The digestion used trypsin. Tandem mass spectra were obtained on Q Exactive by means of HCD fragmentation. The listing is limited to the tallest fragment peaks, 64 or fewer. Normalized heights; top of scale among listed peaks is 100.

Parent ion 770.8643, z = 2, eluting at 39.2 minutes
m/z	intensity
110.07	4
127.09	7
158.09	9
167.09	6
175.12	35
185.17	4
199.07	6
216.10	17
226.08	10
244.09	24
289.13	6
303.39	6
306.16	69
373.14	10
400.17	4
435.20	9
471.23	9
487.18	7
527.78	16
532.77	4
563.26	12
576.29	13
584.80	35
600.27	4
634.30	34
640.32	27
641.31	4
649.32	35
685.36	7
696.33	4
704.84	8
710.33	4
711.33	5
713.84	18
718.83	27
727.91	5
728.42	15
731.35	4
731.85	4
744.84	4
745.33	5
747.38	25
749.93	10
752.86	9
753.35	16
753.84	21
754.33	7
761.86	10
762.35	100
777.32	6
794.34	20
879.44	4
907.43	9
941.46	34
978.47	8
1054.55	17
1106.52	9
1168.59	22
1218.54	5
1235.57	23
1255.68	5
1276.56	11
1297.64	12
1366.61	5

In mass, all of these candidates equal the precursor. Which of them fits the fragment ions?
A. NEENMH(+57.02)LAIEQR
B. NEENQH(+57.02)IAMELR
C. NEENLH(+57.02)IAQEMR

Final answer: C, NEENLH(+57.02)IAQEMR. The counts of b and y ions that match are 12 for A, 12 for B and 25 for C.

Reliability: probable
Labelled peaks: immonium H (110.07); y1-NH3 (158.09); y1 (175.12); a2 (216.10); b2-H2O (226.08); b2 (244.09); y2-NH3 (289.13); y2 (306.16); b3 (373.14); y3 (435.20); y7 2+ (471.23); b4 (487.18); y8 2+ (527.78); y4 (563.26); y9-NH3 2+ (576.29); y9 2+ (584.80); b5 (600.27); y5 (634.30); y10-H2O 2+ (640.32); y10 2+ (649.32); y11-H2O 2+ (704.84); y11 2+ (713.84); y6 (747.38); parent-H2O 2+ (761.86); parent-NH3 2+ (762.35); b6-NH3 (777.32); b6 (794.34); a7 (879.44); b7 (907.43); y7 (941.46); b8 (978.47); y8 (1054.55); b9 (1106.52); y9 (1168.59); b10-NH3 (1218.54); b10 (1235.57); y10 (1297.64); b11 (1366.61)